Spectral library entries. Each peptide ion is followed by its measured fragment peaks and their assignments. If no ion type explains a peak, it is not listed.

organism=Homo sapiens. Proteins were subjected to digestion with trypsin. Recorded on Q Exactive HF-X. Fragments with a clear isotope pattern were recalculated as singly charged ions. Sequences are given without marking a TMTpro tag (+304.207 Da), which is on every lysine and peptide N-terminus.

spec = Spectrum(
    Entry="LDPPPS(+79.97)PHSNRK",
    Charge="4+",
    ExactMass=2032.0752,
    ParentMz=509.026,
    mz=[110.07, 167.12, 195.11, 305.21, 390.30, 418.30, 451.32, 533.33, 630.38, 791.47, 808.50, 945.56, 1042.61, 1111.63, 1208.68, 1209.61, 1305.73, 1402.79, 1403.71],
    intensity=[118, 20, 27, 131, 70, 192, 49, 1000, 171, 24, 73, 56, 279, 350, 499, 18, 183, 27, 72],
    ann=["immonium H", "PP-28 internal", "PP internal", "tag ion", "a1", "b1", "y1", "b2", "b3", "y4-17", "y4", "y5", "y6", "y7-98", "y8-98", "y7", "y9-98", "y10-98", "y9"]
)
Probability correct: 0.99

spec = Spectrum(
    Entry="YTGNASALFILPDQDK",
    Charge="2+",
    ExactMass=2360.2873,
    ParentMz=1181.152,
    mz=[120.08, 136.08, 213.09, 305.21, 440.28, 451.32, 456.17, 468.28, 566.35, 569.33, 626.35, 677.38, 694.41, 740.39, 811.43, 898.46, 906.49, 941.50, 951.48, 969.50, 1019.57, 1082.58, 1132.65, 1201.66, 1229.65, 1279.72, 1342.74, 1392.80, 1455.82],
    intensity=[125, 78, 66, 381, 104, 709, 77, 307, 138, 77, 67, 63, 206, 161, 176, 217, 1000, 80, 68, 233, 354, 554, 83, 94, 579, 118, 259, 61, 82],
    ann=["immonium F", "immonium Y", "PD internal", "tag ion", "a1", "y1", "PDQD internal", "b1", "y2", "b2", "b3", "y3-17", "y3", "b4", "b5", "b6", "y5", "a7", "b7-18", "b7", "y6", "b8", "y7", "a9", "b9", "y8", "b10", "y9", "b11"]
)
Probability correct: 0.99